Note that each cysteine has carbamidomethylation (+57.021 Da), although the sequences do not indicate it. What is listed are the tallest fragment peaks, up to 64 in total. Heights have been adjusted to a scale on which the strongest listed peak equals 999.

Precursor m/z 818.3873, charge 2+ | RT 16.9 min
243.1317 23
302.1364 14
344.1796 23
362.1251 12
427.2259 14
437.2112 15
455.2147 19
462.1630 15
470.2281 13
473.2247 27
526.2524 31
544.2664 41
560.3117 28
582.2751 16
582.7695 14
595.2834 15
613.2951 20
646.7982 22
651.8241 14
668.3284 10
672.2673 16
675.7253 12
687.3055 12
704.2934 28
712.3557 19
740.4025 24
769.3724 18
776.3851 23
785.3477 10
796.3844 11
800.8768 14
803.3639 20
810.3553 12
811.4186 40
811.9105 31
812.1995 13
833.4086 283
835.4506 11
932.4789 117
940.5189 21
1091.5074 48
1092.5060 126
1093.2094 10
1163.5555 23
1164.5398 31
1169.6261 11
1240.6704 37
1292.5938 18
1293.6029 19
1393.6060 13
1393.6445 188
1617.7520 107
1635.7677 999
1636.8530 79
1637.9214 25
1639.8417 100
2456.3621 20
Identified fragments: 560.31 = y4, 776.39 = y6 +SE, 833.41 = y7 +G, 932.48 = y8 +V, 1092.51 = y9 +C, 1163.56 = y10 +A, 582.28 = y10 2+, 1292.59 = y11 +E, 646.80 = y11 2+, 1393.64 = y12 +T, 243.13 = b2 +EI, 344.18 = b3 +T, 473.22 = b4 +E, 544.27 = b5 +A, 704.29 = b6 +C, 803.36 = b7 +V, 455.21 = b4-H2O, 526.25 = b5-H2O, 785.35 = b7-H2O, 1635.77 = precursor, 302.14 = internal TEA, 462.16 = internal TEAC, 1293.60 = y11 isotope
Best match: EITEACVGSEEQKR
Reliability: 99%
Alternatives: nothing close
Chemical formula: C65H110N20O27S | Calculated monoisotopic mass: 1634.7570 Da | Matched intensity: 71% | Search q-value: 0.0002

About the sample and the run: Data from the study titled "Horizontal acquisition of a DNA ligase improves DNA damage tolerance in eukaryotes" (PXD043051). The sample derives from Adineta vaga. The sample: material: whole animal soluble protein extract. The proteins underwent trypsin digestion. The instrument used was timsTOF Pro.